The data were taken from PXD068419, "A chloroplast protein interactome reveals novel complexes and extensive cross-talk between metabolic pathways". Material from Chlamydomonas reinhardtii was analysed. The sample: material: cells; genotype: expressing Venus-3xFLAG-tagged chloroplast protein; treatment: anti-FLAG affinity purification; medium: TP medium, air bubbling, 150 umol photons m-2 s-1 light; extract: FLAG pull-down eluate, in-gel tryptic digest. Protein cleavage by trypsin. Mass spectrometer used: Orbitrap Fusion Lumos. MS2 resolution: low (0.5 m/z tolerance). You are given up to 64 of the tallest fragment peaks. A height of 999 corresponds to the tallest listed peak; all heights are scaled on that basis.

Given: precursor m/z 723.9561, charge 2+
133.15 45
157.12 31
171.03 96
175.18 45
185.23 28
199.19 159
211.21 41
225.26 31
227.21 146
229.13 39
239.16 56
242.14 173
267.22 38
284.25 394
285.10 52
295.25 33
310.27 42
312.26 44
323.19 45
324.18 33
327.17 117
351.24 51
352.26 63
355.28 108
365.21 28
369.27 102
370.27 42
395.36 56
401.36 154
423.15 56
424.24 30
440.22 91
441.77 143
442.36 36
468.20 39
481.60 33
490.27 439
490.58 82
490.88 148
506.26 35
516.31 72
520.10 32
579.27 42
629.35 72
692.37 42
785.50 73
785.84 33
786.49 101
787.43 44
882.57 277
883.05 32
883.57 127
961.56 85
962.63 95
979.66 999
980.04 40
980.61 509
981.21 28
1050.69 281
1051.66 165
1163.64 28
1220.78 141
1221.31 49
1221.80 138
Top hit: LLGLAPPGVLDLLR
Certainty: very strong
Other contenders: none
Modified residues: none; Formula: C68H119N17O17; Error: +0.5 ppm; Intensity explained: 56%; Bonds covered: 10 of 13; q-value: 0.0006; Measured neutral mass: 1445.898 Da; Residues whose order the peaks leave open: G8-V9
Annotation: 979.66 y9, 490.27 y9²⁺, 284.25 b3, 1050.69 y10, 882.57 y8, 1051.66 y10 M+1, 199.19 a2, 401.36 y3, 227.21 b2, 441.77 y8²⁺, 1220.78 y12, 369.27 a4, 962.63 y9-NH3, 961.56 y9-H2O, 785.50 y7, 629.35 y5, 516.31 y4, 175.18 y1, 267.22 b3-NH3, 157.12 y1-H2O